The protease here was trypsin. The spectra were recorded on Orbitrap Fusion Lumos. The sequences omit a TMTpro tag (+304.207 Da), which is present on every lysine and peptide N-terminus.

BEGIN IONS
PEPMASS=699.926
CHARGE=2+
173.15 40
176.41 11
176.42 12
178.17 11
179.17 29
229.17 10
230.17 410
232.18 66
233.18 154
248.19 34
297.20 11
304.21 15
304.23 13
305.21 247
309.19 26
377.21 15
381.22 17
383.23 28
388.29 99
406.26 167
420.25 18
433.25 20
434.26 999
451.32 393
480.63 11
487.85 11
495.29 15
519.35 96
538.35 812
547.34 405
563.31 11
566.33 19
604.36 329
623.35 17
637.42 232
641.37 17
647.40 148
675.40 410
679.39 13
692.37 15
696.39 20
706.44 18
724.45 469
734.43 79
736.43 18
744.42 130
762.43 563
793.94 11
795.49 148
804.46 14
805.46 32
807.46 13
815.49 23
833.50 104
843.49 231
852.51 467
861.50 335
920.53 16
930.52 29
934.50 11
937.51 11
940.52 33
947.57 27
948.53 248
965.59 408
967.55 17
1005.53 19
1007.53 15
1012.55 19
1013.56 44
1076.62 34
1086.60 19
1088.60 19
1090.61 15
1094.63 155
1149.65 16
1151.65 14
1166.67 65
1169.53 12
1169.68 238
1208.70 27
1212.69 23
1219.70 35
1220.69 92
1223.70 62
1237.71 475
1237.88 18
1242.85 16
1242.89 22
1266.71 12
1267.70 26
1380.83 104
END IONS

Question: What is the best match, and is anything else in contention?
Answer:
1. ELGASVSK: 0.99

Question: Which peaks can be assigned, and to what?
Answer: 305.21: tag ion; 406.26: a1; 434.26: b1; 451.32: y1; 519.35: a2; 538.35: y2; 547.34: b2; 604.36: b3; 637.42: y3; 647.40: a4; 675.40: b4; 706.44: y4-H2O; 724.45: y4; 734.43: a5; 744.42: b5-H2O; 762.43: b5; 795.49: y5; 833.50: a6; 843.49: b6-H2O; 852.51: y6; 861.50: b6; 920.53: a7; 930.52: b7-H2O; 948.53: b7; 965.59: y7

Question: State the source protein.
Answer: Junctophilin-1 (Jph1, Q9ET80), residues 523 to 530.

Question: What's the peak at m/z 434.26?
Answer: m/z 434.26, ion b1, the first residue (E), charge 1+.

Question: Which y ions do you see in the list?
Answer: y1, y2, y3, y4, y5, y6 and y7.